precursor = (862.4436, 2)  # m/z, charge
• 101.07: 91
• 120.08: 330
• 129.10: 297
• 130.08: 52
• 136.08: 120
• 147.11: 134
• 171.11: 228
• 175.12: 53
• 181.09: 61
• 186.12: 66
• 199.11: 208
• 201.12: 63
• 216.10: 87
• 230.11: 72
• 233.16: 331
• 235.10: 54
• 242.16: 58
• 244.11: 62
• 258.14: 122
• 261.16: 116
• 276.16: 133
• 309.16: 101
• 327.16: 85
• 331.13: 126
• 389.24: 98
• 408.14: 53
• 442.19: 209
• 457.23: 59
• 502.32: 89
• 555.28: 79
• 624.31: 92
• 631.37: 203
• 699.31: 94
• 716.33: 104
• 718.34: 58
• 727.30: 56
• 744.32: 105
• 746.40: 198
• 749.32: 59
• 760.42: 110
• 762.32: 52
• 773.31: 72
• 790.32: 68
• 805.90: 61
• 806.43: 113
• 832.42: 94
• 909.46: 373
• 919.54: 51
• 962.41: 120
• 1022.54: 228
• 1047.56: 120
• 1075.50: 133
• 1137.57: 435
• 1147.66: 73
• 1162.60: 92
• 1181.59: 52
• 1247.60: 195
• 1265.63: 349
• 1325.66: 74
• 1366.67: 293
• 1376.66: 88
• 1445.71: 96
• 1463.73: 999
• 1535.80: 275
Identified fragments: y1 +K (147.11), y2 +E (276.16), y3 +I (389.24), y4 +L (502.32), y5 +E (631.37), y6 +D (746.40), y7 +Y (909.46), y8 +L (1022.54), y9 +D (1137.57), y10 +Q (1265.63), y11 +T (1366.67), y12 +P (1463.73), y13 2+ +F (805.90), b2 +LF (261.16), y2-H2O (258.14), y10-H2O (1247.60), y10-H2O 2+ (624.31), y12-H2O (1445.71), a2 (233.16), internal PT (199.11), internal PTQ-H2O (309.16), internal PTQ (327.16), internal YDE (408.14), internal PTQD (442.19), internal PTQDL (555.28), internal PTQDLY (718.34), imm(F) (120.08), imm(Y) (136.08)
Candidate: LFPTQDLYDELIEK
Match probability: 99%
Other contenders: none in contention
Molecular formula: C80H122N16O26; Matched intensity: 63%; Cleavages seen: 13 of 13; Peptide ends: one end was not made by the enzyme; Order not shown by the fragments: none

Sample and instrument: Proteins were cut into peptides with trypsin.